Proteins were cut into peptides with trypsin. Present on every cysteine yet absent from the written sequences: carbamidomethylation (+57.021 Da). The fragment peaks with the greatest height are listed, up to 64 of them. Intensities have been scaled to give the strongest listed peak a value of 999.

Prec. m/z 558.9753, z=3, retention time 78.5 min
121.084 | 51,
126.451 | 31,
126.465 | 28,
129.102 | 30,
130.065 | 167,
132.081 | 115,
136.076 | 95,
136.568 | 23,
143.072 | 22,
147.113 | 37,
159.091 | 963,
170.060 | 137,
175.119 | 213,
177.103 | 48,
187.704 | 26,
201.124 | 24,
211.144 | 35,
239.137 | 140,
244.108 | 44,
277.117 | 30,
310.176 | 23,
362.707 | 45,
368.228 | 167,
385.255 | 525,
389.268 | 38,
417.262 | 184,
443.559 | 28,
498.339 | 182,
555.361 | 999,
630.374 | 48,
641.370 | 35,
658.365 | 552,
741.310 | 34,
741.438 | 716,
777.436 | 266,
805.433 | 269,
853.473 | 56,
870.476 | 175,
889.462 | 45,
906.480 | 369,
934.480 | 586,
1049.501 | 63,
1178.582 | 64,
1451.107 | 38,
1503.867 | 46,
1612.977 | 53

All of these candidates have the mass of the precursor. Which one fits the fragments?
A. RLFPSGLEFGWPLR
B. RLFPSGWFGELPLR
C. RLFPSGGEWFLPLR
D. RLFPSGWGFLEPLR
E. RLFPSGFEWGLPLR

Option E.

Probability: 0.99
Annotated peaks: 159.091 (W immonium); 175.119 (y1); 211.144 (int. LP); 244.108 (int. WG); 277.117 (int. FE); 362.707 (y6-NH3^2+); 368.228 (y3-NH3); 385.255 (y3); 389.268 (a3); 417.262 (b3); 498.339 (y4); 555.361 (y5); 630.374 (a6); 658.365 (b6); 741.438 (y6); 777.436 (a7); 805.433 (b7); 870.476 (y7); 906.480 (a8); 934.480 (b8)